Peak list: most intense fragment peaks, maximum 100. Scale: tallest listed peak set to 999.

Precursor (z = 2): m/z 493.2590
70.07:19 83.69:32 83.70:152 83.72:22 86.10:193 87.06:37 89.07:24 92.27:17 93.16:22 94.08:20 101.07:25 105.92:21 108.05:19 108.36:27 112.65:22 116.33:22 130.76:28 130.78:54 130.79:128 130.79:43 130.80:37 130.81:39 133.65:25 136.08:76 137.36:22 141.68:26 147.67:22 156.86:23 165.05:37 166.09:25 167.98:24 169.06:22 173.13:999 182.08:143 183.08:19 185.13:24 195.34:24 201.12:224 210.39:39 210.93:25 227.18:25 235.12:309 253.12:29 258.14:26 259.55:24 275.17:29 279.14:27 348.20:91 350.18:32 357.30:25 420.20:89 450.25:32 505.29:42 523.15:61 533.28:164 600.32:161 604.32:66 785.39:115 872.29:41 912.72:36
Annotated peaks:
- 70.07: imm P
- 86.10: imm L/I
- 101.07: imm Q
- 136.08: imm Y
- 173.13: a2
- 182.08: y1
- 185.13: IA internal
- 201.12: b2
- 235.12: PH internal
- 253.12: y2
- 258.14: b3
- 348.20: PHI internal
- 420.20: GQPH internal
- 600.32: y5
- 785.39: y7
Peptide: SLGQPHIAY
Chance of being right: 0.99
Protein: N-myc-interactor (NMI, Q13287) | Location: 296-304 | Taxon: Homo sapiens | Measured neutral mass: 984.503 Da | Order taken from the database: S1-L2, P5-I7

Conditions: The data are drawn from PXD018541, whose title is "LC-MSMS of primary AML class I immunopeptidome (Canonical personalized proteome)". Sample origin: Homo sapiens. Recorded for this sample: material: leukemic blasts; clinical group: acute myeloid leukemia; extract: MHC class I peptides. Undigested sample; no protease applied. The data come from Q Exactive HF.